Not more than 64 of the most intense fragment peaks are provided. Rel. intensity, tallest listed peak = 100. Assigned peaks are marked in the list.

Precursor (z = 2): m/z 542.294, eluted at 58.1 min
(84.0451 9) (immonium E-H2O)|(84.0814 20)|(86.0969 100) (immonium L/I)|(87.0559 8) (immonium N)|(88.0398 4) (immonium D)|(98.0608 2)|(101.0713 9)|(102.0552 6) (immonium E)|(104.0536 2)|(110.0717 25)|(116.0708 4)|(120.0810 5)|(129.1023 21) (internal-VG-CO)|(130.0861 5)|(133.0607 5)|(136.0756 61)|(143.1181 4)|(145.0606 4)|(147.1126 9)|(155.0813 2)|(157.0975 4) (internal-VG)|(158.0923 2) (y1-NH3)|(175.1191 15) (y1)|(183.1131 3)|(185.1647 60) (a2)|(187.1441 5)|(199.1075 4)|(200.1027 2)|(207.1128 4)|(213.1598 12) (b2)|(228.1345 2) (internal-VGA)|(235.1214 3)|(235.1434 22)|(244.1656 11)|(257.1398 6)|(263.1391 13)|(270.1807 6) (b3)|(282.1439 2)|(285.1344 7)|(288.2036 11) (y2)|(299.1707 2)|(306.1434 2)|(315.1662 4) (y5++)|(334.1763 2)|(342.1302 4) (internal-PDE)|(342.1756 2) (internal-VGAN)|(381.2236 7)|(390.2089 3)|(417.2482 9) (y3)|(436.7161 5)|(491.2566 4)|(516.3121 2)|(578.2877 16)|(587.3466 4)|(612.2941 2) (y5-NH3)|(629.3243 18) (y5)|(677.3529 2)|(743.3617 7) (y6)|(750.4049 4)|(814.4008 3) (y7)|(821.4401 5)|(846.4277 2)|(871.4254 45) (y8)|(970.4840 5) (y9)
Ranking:
1) IVGANPDELR	possible, 50%
2) IVGANPDEIR	possible, 50%
Mass alone cannot separate the I and L versions.
Measured neutral mass: 1082.573 Da

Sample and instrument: The sample under study is from Glycine max. Sample details: material: leaf; setting: growth chamber, vermiculite; time: 28 days after planting. The digest was prepared with trypsin. Acquisition was done on Q Exactive HF.